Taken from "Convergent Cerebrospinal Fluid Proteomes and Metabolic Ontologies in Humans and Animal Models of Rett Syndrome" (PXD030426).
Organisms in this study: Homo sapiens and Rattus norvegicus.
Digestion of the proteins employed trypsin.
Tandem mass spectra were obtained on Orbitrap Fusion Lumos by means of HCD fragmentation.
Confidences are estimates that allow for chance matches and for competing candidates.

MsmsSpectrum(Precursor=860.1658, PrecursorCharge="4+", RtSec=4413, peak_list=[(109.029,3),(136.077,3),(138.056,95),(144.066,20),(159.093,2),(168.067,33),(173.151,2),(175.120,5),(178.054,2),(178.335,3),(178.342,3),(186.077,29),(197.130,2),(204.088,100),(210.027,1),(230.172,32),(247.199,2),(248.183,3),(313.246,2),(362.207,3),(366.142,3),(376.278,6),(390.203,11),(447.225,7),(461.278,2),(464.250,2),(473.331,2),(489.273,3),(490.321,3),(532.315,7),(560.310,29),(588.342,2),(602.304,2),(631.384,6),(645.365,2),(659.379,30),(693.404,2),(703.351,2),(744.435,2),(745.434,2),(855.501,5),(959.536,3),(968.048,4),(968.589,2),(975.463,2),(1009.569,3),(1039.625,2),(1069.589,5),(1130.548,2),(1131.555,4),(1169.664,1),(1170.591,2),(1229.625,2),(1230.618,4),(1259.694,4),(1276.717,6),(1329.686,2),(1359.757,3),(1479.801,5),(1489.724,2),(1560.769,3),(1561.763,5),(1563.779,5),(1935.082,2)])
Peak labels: 136.077 is imm(Y), 138.056 is ox HexNAc fragment, 144.066 is ox HexNAc fragment, 168.067 is ox HexNAc-2H2O, 186.077 is ox HexNAc-H2O, 197.130 is int(VP), 204.088 is ox HexNAc, 230.172 is cleaved tag, 362.207 is a1+, 366.142 is ox HexHexNAc, 376.278 is y1+, 390.203 is b1+, 447.225 is b2+, 490.321 is y2+, 532.315 is a3+, 560.310 is b3+, 631.384 is a4+, 659.379 is b4+, 855.501 is b6+, 968.048 is Y0++, 968.589 is b7+, 1039.625 is b8+, 1069.589 is Y1++, 1259.694 is y9-NH3+, 1276.717 is y9+, 1935.082 is Y0+
Match: (+229.16)-C(+57.02)GLVPVLAENYN(+1501.56)K(+229.16) at M+1
Match probability: 90%
Modified residues: a TMT 6/10/11-plex tag on the N-terminus, carbamidomethylation on C1, an N-glycan of composition HexNAc5Hex3 on N12 and a TMT 6/10/11-plex tag on K13 | Elemental formula: C139[13C]8H240N24[15N]2O64S | Explained intensity: 82% | Cleavages seen: 9 of 12 | Protein: Serotransferrin (TF, P02787) | Protein positions: 421-433 | Species: Homo sapiens | Residues whose order the peaks leave open: P5-V6, E9-Y11